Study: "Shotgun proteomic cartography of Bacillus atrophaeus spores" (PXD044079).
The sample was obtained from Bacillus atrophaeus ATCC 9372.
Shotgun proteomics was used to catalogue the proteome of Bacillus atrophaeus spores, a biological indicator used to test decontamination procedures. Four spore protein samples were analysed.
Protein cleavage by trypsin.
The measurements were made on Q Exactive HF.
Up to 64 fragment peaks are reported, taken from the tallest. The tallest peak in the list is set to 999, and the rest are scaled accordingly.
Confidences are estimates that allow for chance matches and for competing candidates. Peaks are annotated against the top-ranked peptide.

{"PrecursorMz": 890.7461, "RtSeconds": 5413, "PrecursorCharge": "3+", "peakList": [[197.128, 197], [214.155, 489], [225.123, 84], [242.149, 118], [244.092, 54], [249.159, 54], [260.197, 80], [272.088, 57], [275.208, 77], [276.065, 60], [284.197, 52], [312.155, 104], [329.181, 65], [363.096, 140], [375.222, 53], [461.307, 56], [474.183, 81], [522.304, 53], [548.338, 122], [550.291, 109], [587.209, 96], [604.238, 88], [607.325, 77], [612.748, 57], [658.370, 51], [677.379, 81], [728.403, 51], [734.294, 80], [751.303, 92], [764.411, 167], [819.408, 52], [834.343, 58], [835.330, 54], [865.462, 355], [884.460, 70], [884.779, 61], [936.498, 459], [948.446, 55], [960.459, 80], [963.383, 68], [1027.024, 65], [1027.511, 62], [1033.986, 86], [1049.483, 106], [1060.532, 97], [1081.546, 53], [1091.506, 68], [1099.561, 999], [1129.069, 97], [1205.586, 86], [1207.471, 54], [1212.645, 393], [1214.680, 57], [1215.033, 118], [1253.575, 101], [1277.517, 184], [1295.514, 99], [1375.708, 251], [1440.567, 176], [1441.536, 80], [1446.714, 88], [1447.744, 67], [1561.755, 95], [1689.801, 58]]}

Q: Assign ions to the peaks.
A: a2 (214.155) | b2-NH3 (225.123) | b2 (242.149) | internal QD (244.092) | y2 (275.208) | internal C[Carbamidomethyl]D (276.065) | b3-NH3 (312.155) | b3 (329.181) | internal SC[Carbamidomethyl]D (363.096) | y4 (461.307) | internal TEQD (474.183) | y5 (548.338) | y10 2+ (550.291) | b5-NH3 (587.209) | b5 (604.238) | y6 (677.379) | b6 (751.303) | y7 (764.411) | b7-H2O (834.343) | b7-NH3 (835.330) | y8 (865.462) | y9 (936.498) | y17 2+ (960.459) | b8-H2O (963.383) | y18 2+ (1033.986) | y10-H2O (1081.546) | y19 2+ (1091.506) | y10 (1099.561) | y11 (1212.645) | y21 2+ (1215.033) | b11-H2O (1277.517) | b11 (1295.514) | y12 (1375.708) | b12-H2O (1440.567) | b12-NH3 (1441.536) | y14 (1561.755)

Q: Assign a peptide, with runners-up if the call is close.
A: QISC[Carbamidomethyl]DFTEQDAYIYATSESSVKK
Probability correct: 0.99

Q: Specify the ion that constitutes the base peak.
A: The m/z 1099.561 peak is y10, meaning the last 10 residues (YATSESSVKK), charge 1+.

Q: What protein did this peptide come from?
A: Rieske [2Fe-2S] oxygenase (BATR1942_02845, A0ABM5LUR7), residues 121 to 143.